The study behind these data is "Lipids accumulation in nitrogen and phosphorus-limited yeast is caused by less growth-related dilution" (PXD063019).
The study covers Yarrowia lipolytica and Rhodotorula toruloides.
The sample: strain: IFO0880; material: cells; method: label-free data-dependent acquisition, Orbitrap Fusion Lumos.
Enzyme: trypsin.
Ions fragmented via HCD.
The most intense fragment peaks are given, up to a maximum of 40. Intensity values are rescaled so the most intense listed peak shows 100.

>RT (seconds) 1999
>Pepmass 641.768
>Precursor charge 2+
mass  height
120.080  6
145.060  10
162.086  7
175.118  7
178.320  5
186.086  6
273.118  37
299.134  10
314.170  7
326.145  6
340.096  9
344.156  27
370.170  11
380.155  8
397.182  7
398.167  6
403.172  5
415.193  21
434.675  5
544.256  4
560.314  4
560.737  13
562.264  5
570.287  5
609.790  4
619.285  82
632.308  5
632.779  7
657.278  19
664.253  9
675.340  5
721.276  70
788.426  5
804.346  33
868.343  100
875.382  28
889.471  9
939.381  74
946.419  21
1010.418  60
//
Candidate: SGQAAFGNM[Oxidation]C[Nethylmaleimide]R
Estimated confidence: 99%
Modifications: oxidation on M9 and N-ethylmaleimide on C10 | Chemical formula: C51H79N17O18S2 | Share of listed intensity explained: 85% | Order not shown by the fragments: S1-G2, N8-M9
Identified fragments: imm F (120.080); b2 (145.060); y1 (175.118); int(GQ) (186.086); b3 (273.118); b4-H2O (326.145); b4 (344.156); b5-H2O (397.182); b5-NH3 (398.167); y2 (403.172); b5 (415.193); y6(2+) (434.675); b6-H2O (544.256); b6 (562.264); b7 (619.285); y5-CH4SO (657.278); y4 (664.253); y5 (721.276); y6-CH4SO (804.346); y6 (868.343); y7-CH4SO (875.382); y7 (939.381); y8-CH4SO (946.419); y8 (1010.418)